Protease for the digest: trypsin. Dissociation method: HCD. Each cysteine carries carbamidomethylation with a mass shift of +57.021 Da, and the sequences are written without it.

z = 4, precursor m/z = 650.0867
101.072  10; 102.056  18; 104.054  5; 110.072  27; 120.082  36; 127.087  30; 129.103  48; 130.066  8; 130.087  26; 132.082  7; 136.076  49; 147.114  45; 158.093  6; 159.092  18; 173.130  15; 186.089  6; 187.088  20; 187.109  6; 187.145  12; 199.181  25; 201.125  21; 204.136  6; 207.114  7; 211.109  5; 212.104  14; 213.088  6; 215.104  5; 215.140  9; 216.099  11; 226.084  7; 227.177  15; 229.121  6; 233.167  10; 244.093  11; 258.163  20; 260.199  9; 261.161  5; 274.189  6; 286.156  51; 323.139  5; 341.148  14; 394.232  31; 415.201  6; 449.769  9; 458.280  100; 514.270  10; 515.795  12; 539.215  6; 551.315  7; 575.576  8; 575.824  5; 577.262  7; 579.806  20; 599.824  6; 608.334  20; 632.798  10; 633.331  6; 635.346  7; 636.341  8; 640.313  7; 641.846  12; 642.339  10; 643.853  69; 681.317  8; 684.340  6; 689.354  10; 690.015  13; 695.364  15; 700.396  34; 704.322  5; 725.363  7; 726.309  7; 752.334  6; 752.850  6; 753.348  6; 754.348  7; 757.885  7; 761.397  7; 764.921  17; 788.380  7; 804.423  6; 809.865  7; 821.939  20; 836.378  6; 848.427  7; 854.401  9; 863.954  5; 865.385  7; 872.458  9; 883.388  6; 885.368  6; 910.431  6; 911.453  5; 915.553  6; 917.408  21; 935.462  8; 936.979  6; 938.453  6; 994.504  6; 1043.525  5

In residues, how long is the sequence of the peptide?
22 residues in total.

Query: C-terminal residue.
Lysine, K.

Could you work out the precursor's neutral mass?
Evaluating 4 × (m/z − 1.00728) gives 2596.318 Da.

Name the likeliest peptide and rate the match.
VWLDPNETNEIANAN[+0.9840]SRQQIRK (prob. 0.98)

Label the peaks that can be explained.
imm Q = 101.072, imm E = 102.056, y_1-H2O = 129.103, y_1-NH3 = 130.087, y_1 = 147.114, imm W = 159.092, a_2 = 258.163, b_2 = 286.156, int PNE-H2O = 323.139, int PNE = 341.148, int WLD = 415.201, y_7-NH3++ = 449.769, y_7++ = 458.280, b_4 = 514.270, y_8++ = 515.795, y_9++ = 551.315, y_10-NH3++ = 599.824, y_10++ = 608.334, y_11-NH3++ = 635.346, y_11++ = 643.853, y_18+++ = 695.364, y_12++ = 700.396, b_6 = 725.363, y_13++ = 764.921, y_14++ = 821.939, b_7 = 854.401, y_15-NH3++ = 863.954, y_15++ = 872.458, y_7 = 915.553, y_16++ = 936.979

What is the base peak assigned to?
m/z 458.280 represents y_7++, namely the last 7 residues (SRQQIRK), charge 2+.

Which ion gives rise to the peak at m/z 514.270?
The peak at m/z 514.270 is the ion b_4, which here means the first 4 residues (VWLD), charge 1+.

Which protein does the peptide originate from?
Large ribosomal subunit protein eL19 (RPL19, P84098), residues 22 to 43.

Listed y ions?
y1, y7, y8, y9, y10, y11, y12, y13, y14, y15, y16 and y18.